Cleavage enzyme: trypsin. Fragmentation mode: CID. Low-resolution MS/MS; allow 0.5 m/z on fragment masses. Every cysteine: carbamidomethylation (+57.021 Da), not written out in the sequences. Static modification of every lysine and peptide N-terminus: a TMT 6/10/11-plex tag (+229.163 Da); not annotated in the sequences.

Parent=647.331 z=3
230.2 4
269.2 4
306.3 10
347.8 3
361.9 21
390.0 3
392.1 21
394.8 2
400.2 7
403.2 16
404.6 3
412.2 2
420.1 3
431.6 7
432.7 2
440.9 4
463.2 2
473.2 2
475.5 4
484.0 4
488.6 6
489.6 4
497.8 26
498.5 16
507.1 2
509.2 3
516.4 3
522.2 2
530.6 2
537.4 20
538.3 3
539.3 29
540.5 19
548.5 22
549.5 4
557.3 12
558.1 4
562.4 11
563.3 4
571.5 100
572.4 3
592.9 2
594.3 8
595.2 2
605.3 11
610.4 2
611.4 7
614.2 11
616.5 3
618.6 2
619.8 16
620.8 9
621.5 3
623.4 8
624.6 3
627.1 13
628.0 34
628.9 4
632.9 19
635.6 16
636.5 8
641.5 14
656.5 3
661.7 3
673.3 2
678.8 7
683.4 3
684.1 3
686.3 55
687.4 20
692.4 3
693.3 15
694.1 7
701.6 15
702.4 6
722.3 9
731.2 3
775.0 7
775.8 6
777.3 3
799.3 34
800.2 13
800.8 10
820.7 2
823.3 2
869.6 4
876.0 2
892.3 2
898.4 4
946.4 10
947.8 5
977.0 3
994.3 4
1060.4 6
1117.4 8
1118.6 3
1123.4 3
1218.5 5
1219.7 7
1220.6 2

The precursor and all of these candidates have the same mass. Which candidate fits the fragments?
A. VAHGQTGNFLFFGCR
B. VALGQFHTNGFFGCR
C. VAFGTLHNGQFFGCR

Answer: A
Matched b and y ions by option: 25 for A, 9 for B and 8 for C.

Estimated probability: 99%
Matched peaks:
392.1 → y3
539.3 → y4
686.3 → y5
799.3 → y6
946.4 → y7
537.4 → b3
594.3 → b4
722.3 → b5
361.9 → b5^2
440.9 → b7^2
497.8 → b8^2
571.5 → b9^2
628.0 → b10^2
701.6 → b11^2
775.0 → b12^2
562.4 → b9-H2O^2
641.5 → prec-H2O^3
538.3 → b3 isotope
595.2 → b4 isotope
687.4 → y5 isotope
800.2 → y6 isotope